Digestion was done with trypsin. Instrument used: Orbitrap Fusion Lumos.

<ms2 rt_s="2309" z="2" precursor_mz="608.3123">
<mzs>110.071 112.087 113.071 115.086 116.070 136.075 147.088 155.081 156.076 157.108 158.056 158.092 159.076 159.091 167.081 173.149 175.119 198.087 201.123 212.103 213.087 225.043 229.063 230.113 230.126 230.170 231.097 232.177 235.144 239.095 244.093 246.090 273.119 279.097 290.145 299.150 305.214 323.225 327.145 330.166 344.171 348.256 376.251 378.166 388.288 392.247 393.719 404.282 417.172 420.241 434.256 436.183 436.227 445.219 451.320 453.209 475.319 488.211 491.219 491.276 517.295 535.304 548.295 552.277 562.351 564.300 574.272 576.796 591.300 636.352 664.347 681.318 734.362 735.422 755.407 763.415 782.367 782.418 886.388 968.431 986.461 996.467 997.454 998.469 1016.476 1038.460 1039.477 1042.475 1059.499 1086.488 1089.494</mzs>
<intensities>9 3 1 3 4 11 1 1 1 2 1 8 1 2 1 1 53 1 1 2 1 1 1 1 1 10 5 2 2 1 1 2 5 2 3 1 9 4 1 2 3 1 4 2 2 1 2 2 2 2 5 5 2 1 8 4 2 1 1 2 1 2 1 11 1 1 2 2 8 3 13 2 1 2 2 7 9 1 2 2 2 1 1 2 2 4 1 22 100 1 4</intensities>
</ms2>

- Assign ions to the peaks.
  y1 +R (175.119) | y2 +D (290.145) | y3 +Y (453.209) | y4 +V (552.277) | y5 +E (681.318) | y6 +T (782.367) | b1 +(tmtpro)-E (434.256) | b2 +T (535.304) | b3 +E (664.347) | b4 +V (763.415) | y1-H2O (157.108) | y1-NH3 (158.092) | y2-NH3 (273.119) | y3-NH3 (436.183) | b2-H2O (517.295) | a3 (636.352) | a4 (735.422) | int(TEV) (330.166) | int(VYD) (378.166) | imm(R-NH3) (112.087) | imm(Y) (136.075) | whole tag (305.214)

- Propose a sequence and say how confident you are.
  (tmtpro)-ETEVYDR
Probability correct: 99%

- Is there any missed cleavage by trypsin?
  No missed cleavages.

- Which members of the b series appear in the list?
  b1, b2, b3 and b4.

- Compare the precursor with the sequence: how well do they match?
  Computed m/z 608.3125, giving -0.3 ppm error.